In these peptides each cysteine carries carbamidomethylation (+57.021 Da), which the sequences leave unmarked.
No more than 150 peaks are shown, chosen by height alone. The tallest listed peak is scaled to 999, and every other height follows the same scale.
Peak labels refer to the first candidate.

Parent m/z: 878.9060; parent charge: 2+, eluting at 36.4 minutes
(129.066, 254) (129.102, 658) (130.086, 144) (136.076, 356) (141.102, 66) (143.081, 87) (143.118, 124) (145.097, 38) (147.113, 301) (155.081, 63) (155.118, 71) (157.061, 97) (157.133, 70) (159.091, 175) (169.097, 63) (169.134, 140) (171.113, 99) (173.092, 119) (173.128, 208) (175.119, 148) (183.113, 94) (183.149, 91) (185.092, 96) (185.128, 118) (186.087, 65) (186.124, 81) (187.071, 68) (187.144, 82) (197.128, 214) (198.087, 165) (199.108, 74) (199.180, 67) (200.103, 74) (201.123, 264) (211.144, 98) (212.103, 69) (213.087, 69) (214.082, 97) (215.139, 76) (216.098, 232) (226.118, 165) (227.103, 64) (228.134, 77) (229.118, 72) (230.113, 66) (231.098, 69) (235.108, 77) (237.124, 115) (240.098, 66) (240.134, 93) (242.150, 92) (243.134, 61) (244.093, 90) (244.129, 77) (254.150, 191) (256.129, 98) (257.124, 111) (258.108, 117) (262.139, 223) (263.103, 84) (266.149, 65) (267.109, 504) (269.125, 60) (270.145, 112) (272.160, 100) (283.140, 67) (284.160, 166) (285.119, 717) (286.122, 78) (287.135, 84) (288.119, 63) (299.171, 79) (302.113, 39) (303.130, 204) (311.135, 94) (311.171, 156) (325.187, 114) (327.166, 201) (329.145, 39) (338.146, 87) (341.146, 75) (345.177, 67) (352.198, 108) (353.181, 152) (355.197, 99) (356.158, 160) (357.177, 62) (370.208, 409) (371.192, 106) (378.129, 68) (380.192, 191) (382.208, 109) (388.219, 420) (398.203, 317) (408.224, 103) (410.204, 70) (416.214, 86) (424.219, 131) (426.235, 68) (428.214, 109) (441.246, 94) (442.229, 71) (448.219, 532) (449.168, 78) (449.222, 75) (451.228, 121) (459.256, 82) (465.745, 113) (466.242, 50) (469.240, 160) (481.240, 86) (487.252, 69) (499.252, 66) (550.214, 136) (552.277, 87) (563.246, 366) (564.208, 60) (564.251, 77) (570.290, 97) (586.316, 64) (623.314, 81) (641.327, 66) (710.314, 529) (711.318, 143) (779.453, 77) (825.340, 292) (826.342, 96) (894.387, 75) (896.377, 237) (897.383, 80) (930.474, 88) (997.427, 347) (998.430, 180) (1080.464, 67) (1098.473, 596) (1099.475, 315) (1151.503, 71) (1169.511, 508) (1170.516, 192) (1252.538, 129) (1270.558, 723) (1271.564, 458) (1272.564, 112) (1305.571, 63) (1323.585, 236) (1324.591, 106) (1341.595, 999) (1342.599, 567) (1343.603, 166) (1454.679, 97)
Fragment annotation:
147.113 → y1 +K
262.139 → y2 +D
448.219 → y3 +W
563.246 → y4 +D
710.314 → y5 +F
825.340 → y6 +D
896.377 → y7 +A
997.427 → y8 +T
1098.473 → y9 +T
1169.511 → y10 +A
1270.558 → y11 +T
1341.595 → y12 +A
1454.679 → y13 +I
129.066 → b2 +AG
216.098 → b3 +S
303.130 → b4 +S
416.214 → b5 +I
487.252 → b6 +A
129.102 → y1-18
130.086 → y1-17
244.129 → y2-18
1080.464 → y9-18
1151.503 → y10-18
1252.538 → y11-18
1323.585 → y12-18
198.087 → b3-18
285.119 → b4-18
398.203 → b5-18
469.240 → b6-18
570.290 → b7-18
641.327 → b8-18
388.219 → a5
459.256 → a6
145.097 → int. AT-28
155.081 → int. AT-18
157.133 → int. IA-28
173.092 → int. AT
173.128 → int. SI-28
183.113 → int. SI-18
185.128 → int. IA
187.071 → int. AD
201.123 → int. SI
235.108 → int. DF-28
254.150 → int. SIA-18
263.103 → int. DF
272.160 → int. SIA
288.119 → int. TAD
302.113 → int. DW
345.177 → int. GSSI
378.129 → int. DFD
449.168 → int. ADFD
564.208 → int. DFDW
159.091 → W immonium
286.122 → b4-18 iso1
449.222 → y3 iso1
564.251 → y4 iso1
711.318 → y5 iso1
826.342 → y6 iso1
897.383 → y7 iso1
998.430 → y8 iso1
1099.475 → y9 iso1
1170.516 → y10 iso1
1271.564 → y11 iso1
1272.564 → y11 iso2
1324.591 → y12-18 iso1
1342.599 → y12 iso1
1343.603 → y12 iso2
Rank 1: AGSSIATATTADFDWDK (prob. 0.99)
Elemental formula: C76H113N19O29
Error: +1.3 ppm
Cleavages seen: 15 of 16
Protein: 2-dehydro-3-deoxygluconokinase (kdgK_1, C7G721)
Protein's organism: Roseburia intestinalis
Neutral mass: 1755.797 Da
Residues whose order the peaks leave open: A1-G2

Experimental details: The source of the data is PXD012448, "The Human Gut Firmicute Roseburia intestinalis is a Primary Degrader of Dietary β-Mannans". The specimen is from Roseburia intestinalis L1-82. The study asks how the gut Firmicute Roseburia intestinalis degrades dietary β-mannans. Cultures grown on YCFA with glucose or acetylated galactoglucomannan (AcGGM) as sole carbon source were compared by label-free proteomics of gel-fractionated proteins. Conditions of this sample: strain: L1-82; genome: PRJNA30005; medium: YCFA with 0.5% glucose; time: mid-exponential phase. enzyme=trypsin. Data were collected with HCD fragmentation on Q Exactive.